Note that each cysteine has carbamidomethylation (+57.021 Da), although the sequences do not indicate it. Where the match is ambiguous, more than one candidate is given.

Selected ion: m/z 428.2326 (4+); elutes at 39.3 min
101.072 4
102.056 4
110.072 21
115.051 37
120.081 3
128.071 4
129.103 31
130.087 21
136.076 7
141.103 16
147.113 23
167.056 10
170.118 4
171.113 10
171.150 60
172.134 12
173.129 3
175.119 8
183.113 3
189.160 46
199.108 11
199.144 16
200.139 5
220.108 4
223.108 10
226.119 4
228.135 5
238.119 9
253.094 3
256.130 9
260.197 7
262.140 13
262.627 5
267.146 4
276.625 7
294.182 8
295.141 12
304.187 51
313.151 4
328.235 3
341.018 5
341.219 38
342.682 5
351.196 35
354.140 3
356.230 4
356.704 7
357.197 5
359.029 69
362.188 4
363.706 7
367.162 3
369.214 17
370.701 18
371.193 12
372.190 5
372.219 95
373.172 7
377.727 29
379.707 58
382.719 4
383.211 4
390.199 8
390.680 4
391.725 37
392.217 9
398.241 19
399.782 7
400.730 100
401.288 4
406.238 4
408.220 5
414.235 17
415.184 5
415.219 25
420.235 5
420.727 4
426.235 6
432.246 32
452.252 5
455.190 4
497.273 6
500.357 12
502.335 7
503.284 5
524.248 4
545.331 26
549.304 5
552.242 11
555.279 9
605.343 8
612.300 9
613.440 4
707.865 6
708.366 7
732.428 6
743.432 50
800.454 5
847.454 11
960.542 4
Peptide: VVPTTDHIDTEK[+114.0429]LK, strong, 90%
Monoisotopic mass: 1708.8996 Da
Precursor error: +1.0 ppm
Cleavages seen: 9 of 13
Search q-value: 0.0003
Taxon: Homo sapiens
Observed mass: 1708.901 Da
Order not shown by the fragments: T4-D6, T10-E11
Fragment matches:
- imm E, 102.06
- imm H, 110.07
- y1-H2O, 129.10
- y1-NH3, 130.09
- y1, 147.11
- a2, 171.15
- b2, 199.14
- y2, 260.20
- y3, 502.34
- y8^2+, 549.30
- y11^2+, 707.87
- y11^2+ 13C, 708.37
- y5, 732.43
- y6, 847.45
- y7, 960.54

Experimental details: The specimen is from Homo sapiens. Sample details: strain: U2OS; material: cells; treatment: MG132 (proteasome inhibitor); dose: 10 µM; time: 4 h; medium: DMEM with 10% fetal bovine serum; extract: diGly (K-ε-GG) antibody enrichment; fraction: pool P2. The protease here was trypsin. Mass spectrometer Q Exactive, fragmentation HCD.